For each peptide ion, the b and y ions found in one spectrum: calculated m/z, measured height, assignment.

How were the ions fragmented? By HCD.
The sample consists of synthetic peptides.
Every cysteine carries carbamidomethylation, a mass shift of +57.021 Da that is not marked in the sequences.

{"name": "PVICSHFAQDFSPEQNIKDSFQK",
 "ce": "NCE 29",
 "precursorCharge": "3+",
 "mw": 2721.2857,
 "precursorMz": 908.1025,
 "mz": [147.113,197.128,275.171,310.213,470.243,509.272,520.753,554.293,557.275,578.266,624.299,651.800,667.341,694.334,695.316,710.857,752.394,784.391,808.364,841.403,912.440,941.453,979.521,1040.498,1127.032,1155.525,1207.047,1236.622,1263.589,1302.594,1333.675,1389.626,1420.707],
 "ab": [24.0,53.8,8.9,15.5,10.5,25.4,11.0,9.0,7.3,62.0,19.3,9.0,100.0,17.3,20.0,19.5,31.2,13.1,8.2,19.1,16.1,15.6,21.3,11.2,12.4,26.7,12.1,11.3,11.7,12.5,44.6,22.8,11.8],
 "ion": ["y_1","b_2","y_2","b_3","b_4","y_4","b_9++","y_9++","b_5","b_10++","y_5","b_11++","y_11++","b_6","b_12++","y_12++","y_6","y_13++","b_14++","b_7","b_8","y_16++","y_8","b_9","y_19++","b_10","y_20++","y_10","y_21++","b_11","y_11","b_12","y_12"]}

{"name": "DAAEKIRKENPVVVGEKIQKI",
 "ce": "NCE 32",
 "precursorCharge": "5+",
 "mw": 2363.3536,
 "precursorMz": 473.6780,
 "mz": [132.102,187.071,251.173,258.108,260.197,305.527,315.221,338.550,379.742,385.875,387.151,388.255,408.253,418.226,451.249,456.767,457.787,501.340,507.321,517.295,521.288,556.856,578.309,579.316,617.379,626.836,629.434,660.077,676.370,703.091,725.904,726.925,758.477,775.438,815.499,914.567,1013.635],
 "ab": [23.5,89.0,3.0,15.8,39.9,2.1,10.6,1.5,4.1,3.6,5.2,17.0,67.8,48.9,18.3,2.7,100.0,17.2,97.3,4.4,12.8,5.3,79.4,16.3,2.6,9.6,12.8,3.7,22.3,1.1,11.2,2.9,4.5,2.9,56.0,10.8,2.4],
 "ion": ["y_1","b_2","y_4++","b_3","y_2","y_8+++","y_5++","y_9+++","y_6++","b_10+++","b_4","y_3","y_7++","b_11+++","b_12+++","b_8++","y_8++","y_4","y_9++","b_14+++","b_9++","y_10++","b_10++","b_16+++","y_16+++","b_11++","y_5","y_17+++","b_12++","y_18+++","b_13++","y_13++","y_6","b_14++","y_7","y_8","y_9"]}

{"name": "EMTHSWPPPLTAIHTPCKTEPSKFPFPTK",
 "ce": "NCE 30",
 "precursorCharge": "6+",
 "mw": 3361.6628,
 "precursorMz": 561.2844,
 "mz": [147.113,248.160,295.171,345.213,368.705,386.658,432.753,435.184,492.282,524.795,555.289,586.229,588.971,589.334,634.657,639.840,672.352,696.031,729.714,736.403,767.408,772.308,783.903,799.759,832.429,864.498,882.953,951.483,1048.583,1278.673],
 "ab": [36.1,14.0,25.0,89.9,15.1,4.2,4.9,30.9,16.2,58.9,32.1,10.1,15.5,100.0,10.1,8.8,7.3,8.5,36.0,25.5,20.9,22.6,9.3,17.4,57.5,7.0,16.0,11.0,23.4,7.9],
 "ion": ["y_1","y_2","y_5++","y_3","y_6++","b_6++","y_7++","b_7++","y_4","y_9++","y_14+++","b_5","y_15+++","y_5","y_16+++","y_11++","y_17+++","y_18+++","y_19+++","y_6","y_20+++","b_6","y_13++","y_21+++","y_14++","y_7","y_15++","y_16++","y_9","y_11"]}

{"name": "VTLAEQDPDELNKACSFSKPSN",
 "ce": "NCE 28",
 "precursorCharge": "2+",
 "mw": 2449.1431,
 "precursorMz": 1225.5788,
 "mz": [201.123,220.093,314.207,317.146,385.245,445.241,514.287,532.273,642.346,679.341,757.373,766.373,847.396,904.910,926.404,968.939,969.452,997.441,1033.460,1067.510,1068.979,1098.495,1116.036,1125.521,1125.536,1211.579,1239.579,1352.663,1481.705,1524.754,1596.732,1684.785,1693.785,1808.812],
 "ab": [17.7,11.1,18.7,100.0,32.3,23.7,23.8,25.6,15.0,9.0,56.7,15.5,22.6,4.2,17.1,8.9,8.2,27.4,7.3,8.1,10.6,7.6,3.6,17.7,17.7,5.0,14.6,7.2,11.0,8.1,5.3,4.7,44.9,9.7],
 "ion": ["b_2","y_2","b_3","y_3","b_4","y_4","b_5","y_5","b_6","y_6","b_7","y_7","y_15++","y_16++","y_8","y_17++","b_9","y_9","y_18++","b_19++","y_19++","b_10","b_20++","y_20++","y_10","b_11","y_11","y_12","y_13","b_14","y_14","b_15","y_15","y_16"]}